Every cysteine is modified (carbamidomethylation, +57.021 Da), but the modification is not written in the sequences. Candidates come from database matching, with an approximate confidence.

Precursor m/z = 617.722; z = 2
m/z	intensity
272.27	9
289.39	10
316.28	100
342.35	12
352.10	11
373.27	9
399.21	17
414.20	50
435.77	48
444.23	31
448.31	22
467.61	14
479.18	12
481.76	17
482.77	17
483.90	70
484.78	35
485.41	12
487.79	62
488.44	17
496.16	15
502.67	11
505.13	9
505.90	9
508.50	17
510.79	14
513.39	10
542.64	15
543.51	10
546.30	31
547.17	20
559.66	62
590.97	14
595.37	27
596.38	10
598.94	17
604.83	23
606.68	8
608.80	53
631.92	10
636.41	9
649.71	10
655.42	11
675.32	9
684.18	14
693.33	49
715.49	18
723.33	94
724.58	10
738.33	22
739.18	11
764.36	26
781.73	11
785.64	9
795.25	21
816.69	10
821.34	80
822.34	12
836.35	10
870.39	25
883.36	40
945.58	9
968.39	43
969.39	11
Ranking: {"S[+79.9663]VFGAM[+15.9949]FGS[+79.9663]R": "99%"}
Elemental formula: C47H73N13O20P2S; Observed mass: 1233.429 Da
Annotation: 316.28 = b3-H3PO4 | 373.27 = b4-H3PO4 | 399.21 = y3 | 414.20 = b3 | 435.77 = y8-H3PO4^2 | 444.23 = b5-H3PO4 | 448.31 = y4-H3PO4 | 546.30 = y4 | 595.37 = y5-H3PO4 | 596.38 = y5-H3PO4 M+1 | 608.80 = p-H2O^2 | 675.32 = y5-H2O | 693.33 = y5 | 723.33 = y7-H3PO4 | 738.33 = b7-H3PO4 | 739.18 = b7-H3PO4 M+1 | 764.36 = y6 | 821.34 = y7 | 822.34 = y7 M+1 | 836.35 = b7 | 870.39 = y8-H3PO4 | 968.39 = y8 | 969.39 = y8 M+1

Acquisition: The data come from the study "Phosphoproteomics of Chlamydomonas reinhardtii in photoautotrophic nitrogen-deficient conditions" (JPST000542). The sample: organism: Chlamydomonas reinhardtii; material: cells; genotype: wild type; medium: photoautotrophic, nitrogen-deficient, air with 5% CO2. The protease here was trypsin. Mass spectrometer used: LTQ Orbitrap. Fragment m/z values are accurate only to about 0.5.